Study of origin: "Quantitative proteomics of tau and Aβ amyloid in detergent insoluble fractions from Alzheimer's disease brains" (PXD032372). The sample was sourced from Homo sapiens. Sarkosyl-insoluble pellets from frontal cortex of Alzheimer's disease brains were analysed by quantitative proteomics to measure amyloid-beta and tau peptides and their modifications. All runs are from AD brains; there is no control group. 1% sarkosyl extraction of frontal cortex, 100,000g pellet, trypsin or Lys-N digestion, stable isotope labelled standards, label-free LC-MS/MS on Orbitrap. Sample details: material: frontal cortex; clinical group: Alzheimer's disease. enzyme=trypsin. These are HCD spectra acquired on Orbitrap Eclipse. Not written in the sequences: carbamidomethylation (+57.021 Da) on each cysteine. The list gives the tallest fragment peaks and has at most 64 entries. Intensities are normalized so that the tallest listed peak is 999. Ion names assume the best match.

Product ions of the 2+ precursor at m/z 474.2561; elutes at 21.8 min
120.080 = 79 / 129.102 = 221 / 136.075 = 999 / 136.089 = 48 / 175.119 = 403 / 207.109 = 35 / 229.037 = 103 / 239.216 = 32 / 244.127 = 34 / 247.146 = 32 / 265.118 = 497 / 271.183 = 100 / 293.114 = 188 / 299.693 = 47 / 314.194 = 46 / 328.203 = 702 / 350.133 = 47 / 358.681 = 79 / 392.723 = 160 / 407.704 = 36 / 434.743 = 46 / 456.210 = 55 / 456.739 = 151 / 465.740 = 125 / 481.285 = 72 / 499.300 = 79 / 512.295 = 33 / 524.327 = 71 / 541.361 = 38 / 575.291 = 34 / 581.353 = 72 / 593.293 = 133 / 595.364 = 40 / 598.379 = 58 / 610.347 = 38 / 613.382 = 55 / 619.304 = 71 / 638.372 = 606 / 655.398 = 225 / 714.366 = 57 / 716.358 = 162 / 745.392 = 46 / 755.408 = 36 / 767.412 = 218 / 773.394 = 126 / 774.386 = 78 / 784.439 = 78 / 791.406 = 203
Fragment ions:
- imm(Y), 136.08
- y1, 175.12
- a2, 265.12
- y4^2+, 271.18
- b2, 293.11
- y5^2+, 299.69
- y2-17, 314.19
- y6^2+, 328.20
- b3, 350.13
- y7^2+, 392.72
- parent-17^2+, 465.74
- y4-17, 524.33
- y4, 541.36
- y5-17, 581.35
- y5, 598.38
- y6-17, 638.37
- y6, 655.40
- y7-17, 767.41
- b7, 773.39
- y7, 784.44
Proposed sequence: YEGGPLRR (prob. 0.99)
Formula: C41H66N14O12
Calculated monoisotopic mass: 946.4985 Da
Matched intensity: 70%
Protein match: Caskin-1 (CASKIN1, Q8WXD9)
Taxon: Homo sapiens
Measured neutral mass: 946.498 Da